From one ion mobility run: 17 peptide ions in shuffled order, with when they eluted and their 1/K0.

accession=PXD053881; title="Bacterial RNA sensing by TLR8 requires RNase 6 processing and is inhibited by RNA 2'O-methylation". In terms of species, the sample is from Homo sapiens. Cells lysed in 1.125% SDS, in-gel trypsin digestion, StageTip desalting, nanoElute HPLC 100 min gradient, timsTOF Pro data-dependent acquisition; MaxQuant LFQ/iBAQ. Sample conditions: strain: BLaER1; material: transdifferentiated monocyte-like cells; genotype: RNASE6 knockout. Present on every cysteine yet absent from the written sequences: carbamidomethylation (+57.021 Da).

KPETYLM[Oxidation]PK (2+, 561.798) RT 10.5 min; 1/K0 = 0.900
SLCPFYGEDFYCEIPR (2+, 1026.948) RT 81.4 min; 1/K0 = 1.164
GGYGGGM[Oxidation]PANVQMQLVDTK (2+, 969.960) RT 51.1 min; 1/K0 = 1.133
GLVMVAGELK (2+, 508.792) RT 52.0 min; 1/K0 = 0.852
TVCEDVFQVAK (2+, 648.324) RT 50.4 min; 1/K0 = 0.943
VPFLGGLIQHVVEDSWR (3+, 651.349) RT 91.3 min; 1/K0 = 0.865
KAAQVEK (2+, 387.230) RT 7.7 min; 1/K0 = 0.753
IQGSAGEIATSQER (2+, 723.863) RT 17.1 min; 1/K0 = 0.966
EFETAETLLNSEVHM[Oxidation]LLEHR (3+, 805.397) RT 88.3 min; 1/K0 = 1.018
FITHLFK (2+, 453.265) RT 38.3 min; 1/K0 = 0.830
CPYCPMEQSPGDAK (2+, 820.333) RT 25.3 min; 1/K0 = 1.028
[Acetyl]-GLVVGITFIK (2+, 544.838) RT 85.3 min; 1/K0 = 0.869
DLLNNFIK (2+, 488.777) RT 76.3 min; 1/K0 = 0.825
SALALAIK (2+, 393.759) RT 40.6 min; 1/K0 = 0.749
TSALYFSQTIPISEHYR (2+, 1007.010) RT 66.9 min; 1/K0 = 1.205
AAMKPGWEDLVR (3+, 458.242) RT 50.3 min; 1/K0 = 0.818
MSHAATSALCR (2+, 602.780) RT 8.8 min; 1/K0 = 0.916